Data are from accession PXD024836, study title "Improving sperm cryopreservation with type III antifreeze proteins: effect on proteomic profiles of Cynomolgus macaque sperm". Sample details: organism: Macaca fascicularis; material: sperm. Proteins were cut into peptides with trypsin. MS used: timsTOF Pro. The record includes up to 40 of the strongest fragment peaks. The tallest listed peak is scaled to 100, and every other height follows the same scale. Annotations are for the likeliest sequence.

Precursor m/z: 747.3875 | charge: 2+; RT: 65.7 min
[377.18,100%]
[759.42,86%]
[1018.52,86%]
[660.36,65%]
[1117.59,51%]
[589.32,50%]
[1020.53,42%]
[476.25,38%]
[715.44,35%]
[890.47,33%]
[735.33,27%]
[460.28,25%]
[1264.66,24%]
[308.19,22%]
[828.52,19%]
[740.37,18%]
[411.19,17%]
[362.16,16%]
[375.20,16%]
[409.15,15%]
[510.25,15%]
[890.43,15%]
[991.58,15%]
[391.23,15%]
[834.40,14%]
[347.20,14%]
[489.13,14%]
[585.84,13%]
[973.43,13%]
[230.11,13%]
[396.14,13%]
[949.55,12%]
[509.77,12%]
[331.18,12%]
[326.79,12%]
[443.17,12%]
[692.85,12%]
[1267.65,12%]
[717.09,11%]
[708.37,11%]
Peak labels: 347.20 (y3) | 460.28 (y4) | 589.32 (y5) | 660.36 (y6) | 759.42 (y7) | 890.47 (y8) | 1018.52 (y9) | 509.77 (y9^2) | 1117.59 (y10) | 1264.66 (y11) | 230.11 (b2) | 377.18 (b3) | 476.25 (b4) | 735.33 (b6) | 834.40 (b7) | 375.20 (int. QFV)
Call: TQFVQMVAELATR (99%)
PTMs: none
Elemental formula: C65H108N18O20S
Precursor error: -6.9 ppm
Share of listed intensity explained: 63%
Bond coverage: 9 of 12